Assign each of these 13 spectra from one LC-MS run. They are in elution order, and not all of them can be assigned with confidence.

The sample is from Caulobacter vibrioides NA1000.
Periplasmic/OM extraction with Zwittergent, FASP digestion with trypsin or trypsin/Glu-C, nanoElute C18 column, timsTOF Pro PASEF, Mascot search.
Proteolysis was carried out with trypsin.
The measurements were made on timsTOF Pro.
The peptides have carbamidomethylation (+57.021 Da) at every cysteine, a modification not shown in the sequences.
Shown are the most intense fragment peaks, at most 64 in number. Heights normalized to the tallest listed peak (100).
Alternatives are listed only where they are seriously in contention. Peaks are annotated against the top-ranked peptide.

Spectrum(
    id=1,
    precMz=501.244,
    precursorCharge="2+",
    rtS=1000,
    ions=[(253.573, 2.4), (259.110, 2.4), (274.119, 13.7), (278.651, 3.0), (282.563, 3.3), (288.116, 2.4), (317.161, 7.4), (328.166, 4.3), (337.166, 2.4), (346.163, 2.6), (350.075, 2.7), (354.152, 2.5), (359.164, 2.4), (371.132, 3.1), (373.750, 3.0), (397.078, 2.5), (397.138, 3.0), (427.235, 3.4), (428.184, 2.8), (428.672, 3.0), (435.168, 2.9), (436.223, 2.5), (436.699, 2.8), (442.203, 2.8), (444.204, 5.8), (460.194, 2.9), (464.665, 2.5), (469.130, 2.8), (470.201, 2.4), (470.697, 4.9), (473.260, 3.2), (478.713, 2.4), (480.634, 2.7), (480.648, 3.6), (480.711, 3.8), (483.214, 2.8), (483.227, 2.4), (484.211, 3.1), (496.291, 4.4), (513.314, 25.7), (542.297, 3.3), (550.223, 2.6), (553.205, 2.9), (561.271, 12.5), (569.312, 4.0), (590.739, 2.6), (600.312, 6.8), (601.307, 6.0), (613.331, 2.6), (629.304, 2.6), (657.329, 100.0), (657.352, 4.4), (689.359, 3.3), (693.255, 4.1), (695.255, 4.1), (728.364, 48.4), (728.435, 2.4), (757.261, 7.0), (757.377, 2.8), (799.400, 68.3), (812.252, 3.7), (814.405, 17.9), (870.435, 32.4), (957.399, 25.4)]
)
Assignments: 600.312 (y5); 657.329 (y6); 728.364 (y7); 799.400 (y8); 870.435 (y9); 274.119 (b3); 483.227 (y4-H2O); 484.211 (y4-NH3); 427.235 (int(GVNR))
Call: MAAAGVNRPD, confident, 99%
Mods: none
Measured neutral mass: 1000.473 Da

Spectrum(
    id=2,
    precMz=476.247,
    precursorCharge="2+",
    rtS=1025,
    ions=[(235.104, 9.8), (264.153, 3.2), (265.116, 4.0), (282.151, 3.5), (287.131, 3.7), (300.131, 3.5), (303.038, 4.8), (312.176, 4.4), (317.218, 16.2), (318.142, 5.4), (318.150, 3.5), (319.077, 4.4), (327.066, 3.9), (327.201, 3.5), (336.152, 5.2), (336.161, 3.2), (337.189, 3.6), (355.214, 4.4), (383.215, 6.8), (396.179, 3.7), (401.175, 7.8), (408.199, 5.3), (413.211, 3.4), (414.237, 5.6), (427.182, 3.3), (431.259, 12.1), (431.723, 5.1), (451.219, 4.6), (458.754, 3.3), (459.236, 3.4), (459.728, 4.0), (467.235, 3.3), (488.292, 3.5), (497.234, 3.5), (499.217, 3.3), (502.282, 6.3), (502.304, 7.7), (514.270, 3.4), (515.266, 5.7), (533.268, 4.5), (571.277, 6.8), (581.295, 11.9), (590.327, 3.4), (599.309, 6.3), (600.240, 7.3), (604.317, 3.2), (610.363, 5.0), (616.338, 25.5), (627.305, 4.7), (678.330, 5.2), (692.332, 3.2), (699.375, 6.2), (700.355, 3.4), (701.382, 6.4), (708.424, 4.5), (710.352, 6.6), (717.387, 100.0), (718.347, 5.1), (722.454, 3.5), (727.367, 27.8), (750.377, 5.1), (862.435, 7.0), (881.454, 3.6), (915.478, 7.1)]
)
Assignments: 317.218 (y3); 431.259 (y4); 502.304 (y5); 616.338 (y6); 717.387 (y7); 235.104 (b2); 336.152 (b3); 414.237 (y4-NH3); 599.309 (y6-NH3); 699.375 (y7-H2O); 700.355 (y7-NH3); 862.435 (y8-H2O); 431.723 (y8-H2O 2+); 318.142 (b3-H2O); 467.235 (p-H2O 2+); 265.116 (int(YT)); 300.131 (int(NAN)); 401.175 (int(TNAN)); 413.211 (int(NANL))
Call: AYTNANLGK, confident, 99%
Mods: none
Measured neutral mass: 950.479 Da

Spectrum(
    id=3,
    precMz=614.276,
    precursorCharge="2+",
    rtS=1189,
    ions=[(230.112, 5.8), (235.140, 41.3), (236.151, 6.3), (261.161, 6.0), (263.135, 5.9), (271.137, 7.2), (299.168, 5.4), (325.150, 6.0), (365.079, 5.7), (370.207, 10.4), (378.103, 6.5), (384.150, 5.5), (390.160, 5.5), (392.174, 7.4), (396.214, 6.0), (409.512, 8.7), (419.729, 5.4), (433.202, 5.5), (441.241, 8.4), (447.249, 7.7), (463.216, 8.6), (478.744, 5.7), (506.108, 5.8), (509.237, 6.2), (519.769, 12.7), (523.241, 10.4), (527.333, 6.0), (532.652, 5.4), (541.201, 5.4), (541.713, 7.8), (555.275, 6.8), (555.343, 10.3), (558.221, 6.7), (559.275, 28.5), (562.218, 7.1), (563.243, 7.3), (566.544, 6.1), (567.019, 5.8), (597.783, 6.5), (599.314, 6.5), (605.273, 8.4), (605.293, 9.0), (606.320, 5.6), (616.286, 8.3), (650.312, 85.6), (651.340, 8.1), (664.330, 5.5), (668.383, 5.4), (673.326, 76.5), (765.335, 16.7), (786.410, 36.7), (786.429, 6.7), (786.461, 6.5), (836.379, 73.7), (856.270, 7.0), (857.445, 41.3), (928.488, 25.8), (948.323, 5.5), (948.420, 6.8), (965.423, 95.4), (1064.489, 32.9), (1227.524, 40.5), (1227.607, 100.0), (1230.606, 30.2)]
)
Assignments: 261.161 (y3); 650.312 (y6); 765.335 (y7); 836.379 (y8); 965.423 (y9); 1064.489 (y10); 263.135 (b2); 392.174 (b3); 463.216 (b4); 235.140 (a2); 605.273 (p-H2O 2+)
Call: YVQ[+0.9840]ADPYEGGK, confident, 99%
Mods: deamidation on Q3
Measured neutral mass: 1226.537 Da

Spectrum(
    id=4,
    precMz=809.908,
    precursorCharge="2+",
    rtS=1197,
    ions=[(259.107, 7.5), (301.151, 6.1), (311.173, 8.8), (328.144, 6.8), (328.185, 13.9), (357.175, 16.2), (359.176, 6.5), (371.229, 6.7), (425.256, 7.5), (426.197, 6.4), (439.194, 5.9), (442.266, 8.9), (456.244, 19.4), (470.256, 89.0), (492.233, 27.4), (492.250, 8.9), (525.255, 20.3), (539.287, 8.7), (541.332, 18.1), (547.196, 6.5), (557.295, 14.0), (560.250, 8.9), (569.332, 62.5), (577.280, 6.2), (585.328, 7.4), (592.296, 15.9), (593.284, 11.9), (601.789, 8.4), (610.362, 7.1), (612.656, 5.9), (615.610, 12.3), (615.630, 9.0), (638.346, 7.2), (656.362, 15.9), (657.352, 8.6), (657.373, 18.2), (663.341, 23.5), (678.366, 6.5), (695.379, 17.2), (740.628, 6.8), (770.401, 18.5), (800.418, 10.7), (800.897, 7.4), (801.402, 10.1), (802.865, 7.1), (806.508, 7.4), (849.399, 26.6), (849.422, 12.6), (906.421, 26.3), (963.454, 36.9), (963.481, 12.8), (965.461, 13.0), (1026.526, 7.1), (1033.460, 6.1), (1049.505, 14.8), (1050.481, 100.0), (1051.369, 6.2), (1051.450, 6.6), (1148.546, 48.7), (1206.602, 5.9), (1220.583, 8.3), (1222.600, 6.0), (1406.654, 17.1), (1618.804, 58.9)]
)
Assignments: 592.296 (y5); 663.341 (y6); 849.399 (y8); 906.421 (y9); 963.454 (y10); 1050.481 (y11); 1220.583 (y13); 1406.654 (y15); 328.185 (b3); 470.256 (b5); 569.332 (b6); 656.362 (b7); 770.401 (b9); 1033.460 (y11-NH3); 601.789 (y13-H2O 2+); 638.346 (b7-H2O); 695.379 (b8-H2O); 442.266 (a5); 541.332 (a6); 800.897 (p-H2O 2+); 801.402 (p-NH3 2+); 1618.804 (p); 301.151 (int(VSGG)); 357.175 (int(DAAV))
Call: VIDAAVSGGGQ[+0.9840]ATSTQR, possible, 60%; alternatively VIDAAVSGGGQATSTQ[+0.9840]R, unlikely, 35%
The peaks do not settle the modification site.
Measured neutral mass: 1617.801 Da

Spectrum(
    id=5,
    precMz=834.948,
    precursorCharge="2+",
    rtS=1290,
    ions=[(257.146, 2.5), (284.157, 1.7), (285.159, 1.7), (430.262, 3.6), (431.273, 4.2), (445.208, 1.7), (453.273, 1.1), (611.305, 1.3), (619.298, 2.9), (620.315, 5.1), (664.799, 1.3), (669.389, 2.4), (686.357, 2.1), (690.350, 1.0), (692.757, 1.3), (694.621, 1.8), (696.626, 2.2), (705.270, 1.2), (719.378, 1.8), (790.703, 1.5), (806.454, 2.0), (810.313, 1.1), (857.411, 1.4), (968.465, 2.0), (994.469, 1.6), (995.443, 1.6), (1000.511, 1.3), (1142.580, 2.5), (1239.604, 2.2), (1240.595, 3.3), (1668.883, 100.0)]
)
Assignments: 1000.511 (y9); 1142.580 (y11); 1239.604 (y12); 620.315 (y12 2+); 430.262 (b4); 669.389 (b7); 806.454 (b8); 611.305 (y12-H2O 2+); 284.157 (b3-H2O); 1668.883 (p)
Call: TSLKPAAHLTCVGASR, likely, 75%
Measured neutral mass: 1667.881 Da

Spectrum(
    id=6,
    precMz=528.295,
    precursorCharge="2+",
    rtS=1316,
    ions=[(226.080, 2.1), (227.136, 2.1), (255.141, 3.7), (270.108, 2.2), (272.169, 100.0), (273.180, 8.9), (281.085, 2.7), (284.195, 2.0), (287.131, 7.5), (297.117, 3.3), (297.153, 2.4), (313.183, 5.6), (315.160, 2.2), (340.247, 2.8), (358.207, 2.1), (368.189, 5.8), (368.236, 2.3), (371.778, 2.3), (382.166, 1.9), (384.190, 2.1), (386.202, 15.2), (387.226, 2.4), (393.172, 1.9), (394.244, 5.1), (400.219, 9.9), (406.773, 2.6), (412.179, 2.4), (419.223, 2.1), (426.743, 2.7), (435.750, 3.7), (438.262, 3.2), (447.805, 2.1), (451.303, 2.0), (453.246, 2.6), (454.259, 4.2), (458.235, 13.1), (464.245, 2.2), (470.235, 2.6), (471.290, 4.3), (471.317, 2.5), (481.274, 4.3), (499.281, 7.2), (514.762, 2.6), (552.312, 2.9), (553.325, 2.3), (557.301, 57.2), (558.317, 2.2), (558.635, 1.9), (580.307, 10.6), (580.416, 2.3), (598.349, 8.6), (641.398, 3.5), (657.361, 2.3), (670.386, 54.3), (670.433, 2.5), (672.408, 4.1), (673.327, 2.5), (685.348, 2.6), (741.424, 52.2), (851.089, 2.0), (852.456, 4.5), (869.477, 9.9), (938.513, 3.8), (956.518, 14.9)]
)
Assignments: 272.169 (y2); 458.235 (y4); 557.301 (y5); 670.386 (y6); 741.424 (y7); 869.477 (y8); 956.518 (y9); 315.160 (b3); 386.202 (b4); 499.281 (b5); 598.349 (b6); 255.141 (y2-NH3); 852.456 (y8-NH3); 938.513 (y9-H2O); 297.153 (b3-H2O); 368.189 (b4-H2O); 481.274 (b5-H2O); 358.207 (a4); 471.290 (a5); 284.195 (int(ALV)); 287.131 (int(SQA)); 313.183 (int(QAL)); 400.219 (int(SQAL))
Call: VSQALVADPR, confident, 99%
Mods: none
Measured neutral mass: 1054.575 Da

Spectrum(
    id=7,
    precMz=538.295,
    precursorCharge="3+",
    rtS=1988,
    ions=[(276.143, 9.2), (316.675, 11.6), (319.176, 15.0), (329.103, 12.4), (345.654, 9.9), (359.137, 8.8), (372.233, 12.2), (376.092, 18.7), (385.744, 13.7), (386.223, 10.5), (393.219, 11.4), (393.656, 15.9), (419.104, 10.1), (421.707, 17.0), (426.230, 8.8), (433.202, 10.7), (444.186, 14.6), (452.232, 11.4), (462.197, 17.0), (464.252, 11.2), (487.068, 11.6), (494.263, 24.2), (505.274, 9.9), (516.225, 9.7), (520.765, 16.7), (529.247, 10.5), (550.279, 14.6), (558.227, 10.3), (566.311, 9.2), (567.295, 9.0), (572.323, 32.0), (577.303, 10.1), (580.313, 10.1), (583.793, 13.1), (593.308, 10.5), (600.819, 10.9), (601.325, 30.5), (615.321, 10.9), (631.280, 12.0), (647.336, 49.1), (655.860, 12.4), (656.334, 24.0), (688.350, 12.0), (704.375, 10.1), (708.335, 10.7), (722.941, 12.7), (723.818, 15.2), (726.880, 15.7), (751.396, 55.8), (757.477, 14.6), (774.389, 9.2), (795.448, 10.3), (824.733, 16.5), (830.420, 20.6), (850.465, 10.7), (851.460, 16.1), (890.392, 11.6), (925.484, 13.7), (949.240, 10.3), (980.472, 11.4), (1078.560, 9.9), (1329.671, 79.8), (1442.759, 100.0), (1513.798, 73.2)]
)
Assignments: 751.396 (y7); 850.465 (y8); 494.263 (y9 2+); 600.819 (y12 2+); 1329.671 (y13); 1442.759 (y14); 1513.798 (y15); 577.303 (b12 2+); 656.334 (y13-H2O 2+)
Call: VAIQ[+0.9840]GVGHVGAYLAEK, likely, 80%; alternatively VAIQGVGHVGAYLAEK selected as M+1, unlikely, 15%
The extra dalton could be deamidation or an isotope peak.
Measured neutral mass: 1611.863 Da

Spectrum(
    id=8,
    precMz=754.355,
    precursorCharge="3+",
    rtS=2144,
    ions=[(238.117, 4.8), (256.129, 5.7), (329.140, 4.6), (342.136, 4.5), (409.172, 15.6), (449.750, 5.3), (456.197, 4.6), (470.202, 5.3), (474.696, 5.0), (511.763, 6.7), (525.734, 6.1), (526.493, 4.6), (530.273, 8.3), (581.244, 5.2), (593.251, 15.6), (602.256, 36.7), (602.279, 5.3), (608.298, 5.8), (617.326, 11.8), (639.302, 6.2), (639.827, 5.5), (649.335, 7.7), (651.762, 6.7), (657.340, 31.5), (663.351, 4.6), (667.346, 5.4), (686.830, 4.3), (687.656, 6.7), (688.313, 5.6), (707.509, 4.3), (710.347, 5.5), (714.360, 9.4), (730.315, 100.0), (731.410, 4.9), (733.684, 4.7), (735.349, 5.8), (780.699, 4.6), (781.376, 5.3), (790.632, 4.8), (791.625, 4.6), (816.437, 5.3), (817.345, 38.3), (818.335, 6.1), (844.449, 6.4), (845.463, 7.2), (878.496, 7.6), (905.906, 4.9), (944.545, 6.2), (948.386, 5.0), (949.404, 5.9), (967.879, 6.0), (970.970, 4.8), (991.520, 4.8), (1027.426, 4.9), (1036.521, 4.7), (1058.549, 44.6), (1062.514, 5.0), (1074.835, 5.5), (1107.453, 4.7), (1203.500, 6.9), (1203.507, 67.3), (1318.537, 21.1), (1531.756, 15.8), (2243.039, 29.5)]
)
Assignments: 342.136 (y3); 470.202 (y4); 730.315 (y6); 817.345 (y7); 409.172 (y7 2+); 948.386 (y8); 474.696 (y8 2+); 1203.507 (y11); 602.256 (y11 2+); 1318.537 (y12); 617.326 (b5); 844.449 (b7); 1058.549 (b9); 657.340 (b12 2+); 1531.756 (b14); 593.251 (y11-H2O 2+); 238.117 (int(PGT-H2O)); 256.129 (int(PGT))
Call: KLDPYLNVDPGTMSPYQHGE, probable, 90%
Mods: none
Measured neutral mass: 2260.043 Da

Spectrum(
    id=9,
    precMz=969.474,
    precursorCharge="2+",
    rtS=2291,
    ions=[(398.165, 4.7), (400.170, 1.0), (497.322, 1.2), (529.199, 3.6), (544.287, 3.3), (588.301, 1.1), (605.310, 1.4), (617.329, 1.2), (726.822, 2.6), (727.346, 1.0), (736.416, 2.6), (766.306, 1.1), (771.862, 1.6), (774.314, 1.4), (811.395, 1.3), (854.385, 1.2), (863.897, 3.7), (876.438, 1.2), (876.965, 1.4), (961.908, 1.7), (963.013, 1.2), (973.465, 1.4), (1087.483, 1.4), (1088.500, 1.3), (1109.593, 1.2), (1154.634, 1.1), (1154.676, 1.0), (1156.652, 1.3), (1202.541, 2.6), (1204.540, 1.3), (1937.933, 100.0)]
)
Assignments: 544.287 (y5); 1087.483 (y10); 1202.541 (y11); 736.416 (b6); 854.385 (y15-H2O 2+); 605.310 (b5-H2O); 1937.933 (p)
Call: LVWSHLDDVVDDNPASR, possible, 60%
Measured neutral mass: 1936.933 Da

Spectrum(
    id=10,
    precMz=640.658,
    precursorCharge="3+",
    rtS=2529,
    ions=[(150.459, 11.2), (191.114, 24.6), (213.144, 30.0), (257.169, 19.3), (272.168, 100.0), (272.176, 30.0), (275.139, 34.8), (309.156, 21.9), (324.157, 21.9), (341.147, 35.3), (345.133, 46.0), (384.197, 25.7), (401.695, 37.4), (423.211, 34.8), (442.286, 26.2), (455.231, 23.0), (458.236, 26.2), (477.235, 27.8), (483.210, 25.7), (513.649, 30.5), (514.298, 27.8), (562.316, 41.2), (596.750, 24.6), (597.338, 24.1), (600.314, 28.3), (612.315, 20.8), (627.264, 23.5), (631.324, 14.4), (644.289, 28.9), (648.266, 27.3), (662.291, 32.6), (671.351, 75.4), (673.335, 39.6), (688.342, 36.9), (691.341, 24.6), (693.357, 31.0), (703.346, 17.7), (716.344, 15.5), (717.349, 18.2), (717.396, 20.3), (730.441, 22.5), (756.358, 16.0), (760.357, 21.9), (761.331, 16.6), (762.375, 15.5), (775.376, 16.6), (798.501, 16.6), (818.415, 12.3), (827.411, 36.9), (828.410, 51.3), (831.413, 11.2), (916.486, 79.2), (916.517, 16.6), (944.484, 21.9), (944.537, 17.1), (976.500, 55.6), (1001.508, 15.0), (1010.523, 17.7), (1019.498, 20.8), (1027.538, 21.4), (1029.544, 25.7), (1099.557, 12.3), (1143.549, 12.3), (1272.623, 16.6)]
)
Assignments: 272.168 (y2); 600.314 (y5); 671.351 (y6); 818.415 (y7); 976.500 (y9); 717.349 (b7); 944.484 (b10); 1001.508 (b11); 1272.623 (y13-H2O); 693.357 (y14-H2O 2+); 612.315 (b6-H2O); 756.358 (b8-H2O); 827.411 (b9-H2O); 916.486 (a10)
Call: IATCAISGAVGTFANVDPR, probable, 90%
Mods: only the fixed ones
Measured neutral mass: 1918.952 Da

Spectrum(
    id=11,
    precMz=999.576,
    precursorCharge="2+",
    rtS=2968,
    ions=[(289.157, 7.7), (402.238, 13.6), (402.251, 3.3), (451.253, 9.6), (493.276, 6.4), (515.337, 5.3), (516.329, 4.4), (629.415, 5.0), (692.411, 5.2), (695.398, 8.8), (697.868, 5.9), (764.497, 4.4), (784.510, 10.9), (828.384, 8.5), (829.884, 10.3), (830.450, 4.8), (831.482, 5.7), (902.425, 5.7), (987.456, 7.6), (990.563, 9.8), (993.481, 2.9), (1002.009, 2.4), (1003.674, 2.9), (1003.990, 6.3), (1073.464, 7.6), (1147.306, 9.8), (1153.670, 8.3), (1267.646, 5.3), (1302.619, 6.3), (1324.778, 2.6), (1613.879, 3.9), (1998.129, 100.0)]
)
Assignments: 289.157 (y3); 402.251 (y4); 515.337 (y5); 784.510 (y8); 1324.778 (y14); 1613.879 (y17); 830.450 (b9); 990.563 (p-H2O 2+)
Call: LGTLSTTGVNNGVGVLIIGGR, probable, 85%
Mods: none
Measured neutral mass: 1997.137 Da

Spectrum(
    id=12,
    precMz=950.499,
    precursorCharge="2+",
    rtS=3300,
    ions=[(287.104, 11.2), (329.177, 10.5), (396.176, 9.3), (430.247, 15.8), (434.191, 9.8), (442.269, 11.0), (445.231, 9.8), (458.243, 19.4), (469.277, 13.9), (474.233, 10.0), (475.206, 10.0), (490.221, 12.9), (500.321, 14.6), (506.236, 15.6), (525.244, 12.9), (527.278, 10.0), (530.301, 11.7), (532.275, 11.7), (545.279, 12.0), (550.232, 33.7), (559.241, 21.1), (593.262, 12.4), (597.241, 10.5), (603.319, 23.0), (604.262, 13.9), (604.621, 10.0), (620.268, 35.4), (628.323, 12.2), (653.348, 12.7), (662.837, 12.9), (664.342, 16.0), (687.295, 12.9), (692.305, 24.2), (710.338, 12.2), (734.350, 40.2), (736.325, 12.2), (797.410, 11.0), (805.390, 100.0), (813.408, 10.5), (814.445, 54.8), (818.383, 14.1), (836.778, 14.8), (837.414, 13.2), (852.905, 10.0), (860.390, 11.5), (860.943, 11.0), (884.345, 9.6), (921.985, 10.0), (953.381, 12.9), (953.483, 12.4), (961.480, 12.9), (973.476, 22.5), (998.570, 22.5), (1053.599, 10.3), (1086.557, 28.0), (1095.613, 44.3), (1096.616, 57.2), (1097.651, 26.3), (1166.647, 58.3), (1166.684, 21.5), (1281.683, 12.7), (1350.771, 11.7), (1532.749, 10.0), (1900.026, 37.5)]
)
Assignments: 814.445 (y8); 998.570 (y10); 1095.613 (y11); 1166.647 (y12); 1350.771 (y14); 550.232 (b5); 734.350 (b7); 805.390 (b8); 973.476 (b10); 1086.557 (b11); 797.410 (y8-NH3); 1096.616 (y11 M+1)
Call: FAQ[+0.9840]MAALAPALPLVGGDTR, probable, 85%
Mods: deamidation on Q3
Measured neutral mass: 1898.983 Da

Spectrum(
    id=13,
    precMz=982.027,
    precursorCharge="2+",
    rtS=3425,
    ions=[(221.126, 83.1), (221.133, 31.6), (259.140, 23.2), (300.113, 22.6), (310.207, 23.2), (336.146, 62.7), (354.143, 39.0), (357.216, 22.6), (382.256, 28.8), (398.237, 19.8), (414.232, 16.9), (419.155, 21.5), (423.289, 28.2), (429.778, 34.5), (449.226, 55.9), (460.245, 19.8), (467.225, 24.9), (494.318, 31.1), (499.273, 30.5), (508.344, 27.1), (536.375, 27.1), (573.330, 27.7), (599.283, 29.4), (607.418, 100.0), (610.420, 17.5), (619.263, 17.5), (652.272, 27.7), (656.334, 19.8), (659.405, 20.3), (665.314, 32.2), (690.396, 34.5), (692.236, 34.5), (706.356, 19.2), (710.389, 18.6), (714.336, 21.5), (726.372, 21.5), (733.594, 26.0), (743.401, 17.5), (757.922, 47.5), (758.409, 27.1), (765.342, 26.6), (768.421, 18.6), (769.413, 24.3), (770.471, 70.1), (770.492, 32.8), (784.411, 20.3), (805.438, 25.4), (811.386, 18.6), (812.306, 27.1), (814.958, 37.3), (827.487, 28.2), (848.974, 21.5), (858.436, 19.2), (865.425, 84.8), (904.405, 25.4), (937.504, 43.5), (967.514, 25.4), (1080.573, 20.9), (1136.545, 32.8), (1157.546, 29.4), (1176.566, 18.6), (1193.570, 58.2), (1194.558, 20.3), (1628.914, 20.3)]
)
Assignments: 336.146 (y3); 449.226 (y4); 865.425 (y8); 1136.545 (y11); 1193.570 (y12); 423.289 (b4); 536.375 (b5); 607.418 (b6); 770.471 (b7); 827.487 (b8)
Call: ILPVLAYGPSSPYGVLSTE, probable, 90%
Mods: none
Measured neutral mass: 1962.039 Da